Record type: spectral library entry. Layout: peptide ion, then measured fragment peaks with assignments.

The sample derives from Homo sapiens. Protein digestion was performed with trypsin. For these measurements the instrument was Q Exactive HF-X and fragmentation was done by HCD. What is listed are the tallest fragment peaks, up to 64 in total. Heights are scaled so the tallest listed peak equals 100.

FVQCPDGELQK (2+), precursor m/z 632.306
101.071	48	imm Q
102.055	15	imm E
104.053	9	?
110.071	38	?
120.081	85	imm F
129.066	10	?
129.102	50	y1-18
130.065	14	?
130.086	12	y1-17
136.075	20	?
147.112	25	y1
155.081	11	?
157.060	12	?
159.092	7	?
171.113	10	?
173.129	8	?
175.119	33	?
201.123	9	?
204.080	11	?
214.065	7	?
215.049	9	?
219.149	100	a2
220.844	7	?
228.133	14	?
232.074	17	?
242.150	6	?
247.143	26	b2
249.099	7	?
275.171	7	y2
288.132	12	?
298.118	15	?
316.129	16	?
362.184	9	?
372.225	7	?
373.155	10	?
375.202	11	b3
388.256	10	y3
393.702	17	y7^2
397.184	14	?
399.153	8	int PDGE
500.231	16	y9-18^2
505.238	7	?
518.309	8	?
525.251	7	?
538.271	9	?
574.324	11	?
582.339	7	?
592.269	16	?
672.353	14	?
677.332	9	?
780.329	23	?
786.396	38	y7
789.385	11	?
806.903	8	?
850.906	6	?
851.366	34	?
889.402	27	y8
890.423	10	?
892.432	30	?
950.432	18	?
999.462	7	y9-18
1000.436	19	y9-17
1001.455	7	?
1017.457	12	y9
Posterior probability: 0.99

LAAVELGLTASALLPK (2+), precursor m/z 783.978
110.072	23	?
120.081	55	?
129.102	47	y1-18
130.066	9	?
130.086	13	y1-17
136.075	46	?
143.118	32	int AV-28
147.113	26	y1
157.134	29	a2
159.092	16	?
169.135	9	?
171.113	22	int AV
173.128	21	?
175.119	23	?
185.128	85	b2
185.165	10	?
197.129	11	int LT-18
199.181	10	int LL-28
201.123	28	int VE-28
211.106	9	int VE-18
211.144	16	int LP
215.139	13	int LT
226.154	13	y2-18
227.175	12	int LL
228.135	10	?
229.118	18	int VE
233.165	9	?
242.149	18	int AAV
244.165	90	y2
256.165	100	b3
261.158	15	?
298.177	9	?
300.154	19	int AVE
308.196	9	?
314.167	10	?
327.238	33	a4
342.202	9	int VEL
355.233	16	b4
357.250	21	y3
371.191	20	int AAVE
385.205	15	?
413.240	12	int AVEL
439.254	12	?
456.280	15	a5
484.276	27	b5
498.291	9	?
552.337	11	?
614.348	17	?
628.406	12	y6
654.375	9	b7
680.083	20	?
680.420	27	?
680.755	11	?
699.437	20	y7
709.424	15	?
727.430	15	y15^2
800.482	30	y8
801.476	10	?
856.476	9	?
913.573	12	y9
970.594	64	y10
1020.117	9	?
1083.681	29	y11
1212.708	27	y12
Posterior probability: 0.99

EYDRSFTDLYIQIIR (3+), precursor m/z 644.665
136.076	100	imm Y
147.113	7	?
157.133	7	?
158.092	5	y1-17
173.128	6	?
175.119	39	y1
185.127	9	?
197.127	6	?
199.180	26	int II-28
201.123	11	?
214.155	6	int IQ-28
215.138	5	?
217.082	18	int TD
227.176	12	int II
233.164	9	?
242.149	19	int IQ
247.108	5	?
249.159	16	int LY-28
256.169	8	?
261.159	6	?
265.116	7	a2
277.154	8	int LY
288.203	17	y2
302.148	7	?
321.718	5	y5^2
355.233	8	int IQI
401.287	33	y3
432.255	11	?
441.190	6	b7-18^2
511.334	5	y4-18
512.319	10	y4-17
529.345	91	y4
537.312	10	?
560.319	13	?
586.329	7	?
626.405	25	?
627.399	10	?
633.253	12	?
642.430	88	y5
707.384	21	?
741.417	9	?
778.067	10	?
778.398	17	?
780.328	12	b6-18
790.912	5	?
805.492	63	y6
820.459	14	?
845.940	9	?
846.443	13	?
854.514	12	?
854.945	7	?
855.500	7	?
918.576	6	y7
948.519	7	?
996.406	26	b8-18
1014.416	69	b8
1033.589	8	?
1095.584	8	?
1109.490	11	b9-18
1127.502	34	b9
1262.567	5	a10
1272.528	7	?
1290.554	20	b10
1779.847	6	?
Posterior probability: 0.99